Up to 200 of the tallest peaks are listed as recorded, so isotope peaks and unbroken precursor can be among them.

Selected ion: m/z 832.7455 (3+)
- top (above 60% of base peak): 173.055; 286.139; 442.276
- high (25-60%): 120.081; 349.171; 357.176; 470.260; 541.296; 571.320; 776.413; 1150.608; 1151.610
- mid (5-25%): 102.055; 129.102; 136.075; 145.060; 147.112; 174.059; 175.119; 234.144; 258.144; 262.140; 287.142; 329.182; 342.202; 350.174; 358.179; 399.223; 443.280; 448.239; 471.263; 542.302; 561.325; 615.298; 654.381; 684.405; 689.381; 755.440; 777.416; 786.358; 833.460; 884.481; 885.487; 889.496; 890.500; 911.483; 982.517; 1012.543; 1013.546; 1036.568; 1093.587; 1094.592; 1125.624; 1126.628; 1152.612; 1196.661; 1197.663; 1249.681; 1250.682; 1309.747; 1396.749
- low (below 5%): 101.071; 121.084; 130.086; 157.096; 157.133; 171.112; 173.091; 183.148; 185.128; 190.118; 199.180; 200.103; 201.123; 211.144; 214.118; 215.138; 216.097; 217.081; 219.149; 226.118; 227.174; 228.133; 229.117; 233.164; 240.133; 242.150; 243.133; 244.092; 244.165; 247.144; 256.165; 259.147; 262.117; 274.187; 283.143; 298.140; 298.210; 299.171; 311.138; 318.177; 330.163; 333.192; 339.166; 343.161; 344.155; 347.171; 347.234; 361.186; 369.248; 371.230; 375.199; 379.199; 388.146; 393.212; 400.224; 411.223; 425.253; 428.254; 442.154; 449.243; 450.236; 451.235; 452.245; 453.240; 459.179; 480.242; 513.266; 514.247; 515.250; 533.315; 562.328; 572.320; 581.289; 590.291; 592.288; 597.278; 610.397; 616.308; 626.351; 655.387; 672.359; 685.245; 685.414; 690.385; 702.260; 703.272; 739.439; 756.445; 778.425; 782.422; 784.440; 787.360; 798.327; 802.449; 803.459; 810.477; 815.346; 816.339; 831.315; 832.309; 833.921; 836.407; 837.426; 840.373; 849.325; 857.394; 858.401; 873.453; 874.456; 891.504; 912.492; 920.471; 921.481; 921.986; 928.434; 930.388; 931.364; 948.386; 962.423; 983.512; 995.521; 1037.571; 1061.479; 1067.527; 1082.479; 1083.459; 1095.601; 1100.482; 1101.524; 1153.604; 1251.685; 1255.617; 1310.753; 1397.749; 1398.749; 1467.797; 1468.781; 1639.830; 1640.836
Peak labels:
  147.112 y1
  262.140 y2
  349.171 y3
  448.239 y4
  561.325 y5
  689.381 y6
  776.413 y7
  889.496 y8
  1036.568 y9
  1093.587 y10
  1150.608 y11
  1249.681 y12
  1396.749 y13
  1639.830 y16
  173.055 b1
  286.139 b2
  399.223 b3
  514.247 b4
  615.298 b5
  786.358 b7
  857.394 b8
  1100.482 b11
  129.102 y1-H2O
  130.086 y1-NH3
  672.359 y6-NH3
  840.373 b8-NH3
  1082.479 b11-H2O
  1083.459 b11-NH3
  145.060 a1
  258.144 a2
  371.230 a3
  157.096 int VG
  199.180 int II-CO
  201.123 int LS
  214.118 int VGG
  216.097 int TN
  217.081 int DT
  219.149 int FV-CO
  227.174 int II
  229.117 int ID
  242.150 int QL
  244.092 int AGD
  247.144 int FV
  262.117 int GGF
  329.182 int LSQ
  330.163 int IDT
  342.202 int IID
  344.155 int TNGA
  361.186 int FVGG
  375.199 int AFVG
  388.146 int DTNG
  101.071 Imm-Q
  102.055 Imm-E
  120.081 Imm-F
  121.084 Imm-F M+1
  174.059 b1 M+1
  259.147 a2 M+1
  287.142 b2 M+1
  350.174 y3 M+1
  400.224 b3 M+1
  449.243 y4 M+1
  515.250 b4 M+1
  562.328 y5 M+1
  690.385 y6 M+1
  777.416 y7 M+1
  778.425 y7 M+2
  787.360 b7 M+1
  858.401 b8 M+1
  890.500 y8 M+1
  891.504 y8 M+2
  1037.571 y9 M+1
  1094.592 y10 M+1
  1095.601 y10 M+2
  1151.610 y11 M+1
  1152.612 y11 M+2
  1250.682 y12 M+1
  1251.685 y12 M+2
  1397.749 y13 M+1
  1398.749 y13 M+2
  1640.836 y16 M+1
Match: (+43.01)-EIIDTNGAGDAFVGGFLSQLVSDK
Estimated probability: 99%
Modifications: carbamylation on the N-terminus
Theoretical neutral mass: 2495.2180 Da
Intensity explained: 50%
Bonds covered: 20 of 23
Order taken from the database: N6-G7, G9-A11

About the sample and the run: Source organism: Homo sapiens. Sample details: material: cell line; strain: 59M. Proteolysis was carried out with trypsin. Tandem mass spectra were obtained by HCD.